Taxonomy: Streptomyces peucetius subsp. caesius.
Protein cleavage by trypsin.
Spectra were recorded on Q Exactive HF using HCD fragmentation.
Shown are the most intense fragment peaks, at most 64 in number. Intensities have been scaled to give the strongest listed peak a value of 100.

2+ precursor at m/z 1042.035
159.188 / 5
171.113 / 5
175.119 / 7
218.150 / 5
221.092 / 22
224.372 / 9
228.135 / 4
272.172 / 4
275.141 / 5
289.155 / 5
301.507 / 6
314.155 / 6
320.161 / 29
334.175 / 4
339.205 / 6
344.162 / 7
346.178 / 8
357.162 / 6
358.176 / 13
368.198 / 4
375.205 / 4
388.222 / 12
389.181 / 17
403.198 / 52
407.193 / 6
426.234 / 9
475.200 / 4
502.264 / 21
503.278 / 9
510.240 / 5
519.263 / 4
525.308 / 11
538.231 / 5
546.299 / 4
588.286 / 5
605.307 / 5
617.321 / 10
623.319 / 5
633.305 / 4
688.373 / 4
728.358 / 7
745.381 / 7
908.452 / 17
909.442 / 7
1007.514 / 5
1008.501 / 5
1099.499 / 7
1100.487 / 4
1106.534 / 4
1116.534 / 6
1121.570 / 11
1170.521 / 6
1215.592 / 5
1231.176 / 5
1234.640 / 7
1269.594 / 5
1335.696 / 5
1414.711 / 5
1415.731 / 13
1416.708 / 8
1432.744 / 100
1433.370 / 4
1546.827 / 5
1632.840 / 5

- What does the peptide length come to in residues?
  The peptide is 19 residues long.

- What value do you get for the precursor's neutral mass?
  Computed: 2082.055 Da. Method: (m/z − 1.00728) × 2.

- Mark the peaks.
  218.150 is y2+; 503.278 is y5+; 617.321 is y6+; 745.381 is y7+; 908.452 is y8+; 1007.514 is y9+; 1121.570 is y10+; 1234.640 is y11+; 1335.696 is y12+; 1432.744 is y13+; 1632.840 is y15+; 221.092 is b2+; 320.161 is b3+; 538.231 is b5+; 728.358 is y7-NH3+; 1414.711 is y13-H2O+; 1415.731 is y13-NH3+; 633.305 is b6-H2O+; 510.240 is a5+; 171.113 is VA internal; 228.135 is LN internal; 426.234 is PTLN internal

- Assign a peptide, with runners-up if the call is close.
  YGVMSIPTLNVYQNGEVAK
Assignment confidence: 99%

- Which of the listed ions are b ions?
  b2, b3 and b5.

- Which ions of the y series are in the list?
  y2, y5, y6, y7, y8, y9, y10, y11, y12, y13 and y15.